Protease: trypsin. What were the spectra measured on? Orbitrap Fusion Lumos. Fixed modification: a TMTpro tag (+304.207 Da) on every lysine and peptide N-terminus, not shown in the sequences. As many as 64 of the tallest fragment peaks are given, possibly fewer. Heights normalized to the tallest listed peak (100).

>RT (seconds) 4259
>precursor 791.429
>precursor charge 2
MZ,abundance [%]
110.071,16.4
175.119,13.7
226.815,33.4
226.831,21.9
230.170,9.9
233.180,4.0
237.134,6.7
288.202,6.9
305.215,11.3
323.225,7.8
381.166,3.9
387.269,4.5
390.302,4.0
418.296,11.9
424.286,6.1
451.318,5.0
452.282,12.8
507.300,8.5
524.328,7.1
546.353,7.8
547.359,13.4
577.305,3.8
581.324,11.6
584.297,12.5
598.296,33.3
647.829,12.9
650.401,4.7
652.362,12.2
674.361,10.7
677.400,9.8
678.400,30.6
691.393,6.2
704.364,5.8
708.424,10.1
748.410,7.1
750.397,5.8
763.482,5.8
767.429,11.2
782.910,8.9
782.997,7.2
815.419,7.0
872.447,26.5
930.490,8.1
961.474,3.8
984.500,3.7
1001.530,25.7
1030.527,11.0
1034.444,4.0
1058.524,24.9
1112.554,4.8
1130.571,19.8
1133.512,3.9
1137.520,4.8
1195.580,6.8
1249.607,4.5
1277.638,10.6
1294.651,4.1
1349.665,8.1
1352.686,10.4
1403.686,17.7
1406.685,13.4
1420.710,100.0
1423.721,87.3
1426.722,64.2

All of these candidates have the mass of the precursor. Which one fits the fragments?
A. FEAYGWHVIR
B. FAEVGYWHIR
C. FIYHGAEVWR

Option: A; peptide: FEAYGWHVIR.

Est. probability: 99%
Matched peaks:
110.07	immonium H
175.12	y1
288.20	y2
305.22	cleaved tag
381.17	GWH internal
387.27	y3
424.29	a1
452.28	b1
507.30	y4-NH3
524.33	y4
581.32	b2
598.30	b7++
647.83	b8++
652.36	b3
704.36	b9++
750.40	y6-NH3
767.43	y6
782.91	prec-NH3++
815.42	b4
872.45	b5
930.49	y7
984.50	y8-NH3
1001.53	y8
1030.53	a6
1058.52	b6
1112.55	y9-H2O
1130.57	y9
1195.58	b7
1294.65	b8